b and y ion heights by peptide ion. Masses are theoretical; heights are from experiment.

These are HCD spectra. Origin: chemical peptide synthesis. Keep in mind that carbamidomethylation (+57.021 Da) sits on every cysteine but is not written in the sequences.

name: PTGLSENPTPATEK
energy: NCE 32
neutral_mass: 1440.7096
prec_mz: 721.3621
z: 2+
Mz: [147.1128,199.1077,256.1292,276.1554,369.2133,377.2031,448.2402,456.2453,537.2591,545.2930,585.2878,646.3406,672.8357,699.3308,743.3934,796.3835,857.4363,897.4312,986.4789,1065.5211,1073.5110,1186.5950,1243.6165,1344.6642]
height: [14,33,44,8,22,16,6,8,2,100,11,10,5,20,85,2,31,12,19,3,53,7,36,19]
annotation: ["y1","b2","b3","y2","b4","y3","y4","b5","y10 2+","y5","b6","y6","y13 2+","b7","y7","b8","y8","b9","y9","b11","y10","y11","y12","y13"]

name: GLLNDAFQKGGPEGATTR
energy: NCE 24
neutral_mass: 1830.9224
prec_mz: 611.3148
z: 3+
Mz: [171.1128,175.1190,284.1969,366.1878,377.2143,394.6985,398.2398,423.2092,448.2514,487.2567,494.2665,505.2729,513.2667,551.2860,551.2880,584.3038,624.8202,634.3155,660.3387,664.3357,717.8522,731.3682,731.3723,774.8737,788.3897,831.4157,845.4112,859.4308,973.5061,987.5258,1044.5472,1101.5647,1101.5687]
height: [14,1,14,18,1,3,4,1,2,11,1,9,5,19,19,2,40,2,36,2,45,10,10,100,3,55,8,2,2,1,1,5,5]
annotation: ["b2","y1","b3","y7 2+","y3","y8 2+","b4","y9 2+","y4","y10 2+","b9 2+","y5","b5","y11 2+","b11 2+","b6","y12 2+","y6","y13 2+","b13 2+","y14 2+","y7","b7","y15 2+","y8","y16 2+","y9","b8","y10","b9","b10","y11","b11"]

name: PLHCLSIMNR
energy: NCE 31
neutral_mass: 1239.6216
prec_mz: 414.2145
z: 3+
Mz: [174.6051,175.1190,210.6048,211.1441,254.6205,267.1469,289.1619,311.1625,348.2030,354.6785,420.2024,508.2337,515.7497,533.2864,620.3185,621.3177,708.3497,733.4025,893.4332]
height: [1,25,1,2,15,2,22,5,21,16,100,26,6,47,75,26,14,9,10]
annotation: ["b3 2+","y1","y3 2+","b2","b4 2+","y4 2+","y2","b5 2+","b3","b6 2+","y3","b4","y8 2+","y4","y5","b5","b6","y6","y7"]

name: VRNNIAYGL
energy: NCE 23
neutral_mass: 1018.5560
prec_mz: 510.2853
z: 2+
Mz: [132.1019,189.1234,256.1768,299.1770,334.6956,352.1867,370.2197,416.2272,423.2238,444.7379,484.2627,536.3079,597.3467,668.3839,831.4471,888.4686,920.4948]
height: [16,60,1,5,10,41,1,5,7,9,3,1,25,100,92,36,1]
annotation: ["y1","y2","b2","b5 2+","b6 2+","y3","b3","b7 2+","y4","b8 2+","b4","y5","b5","b6","b7","b8","y8"]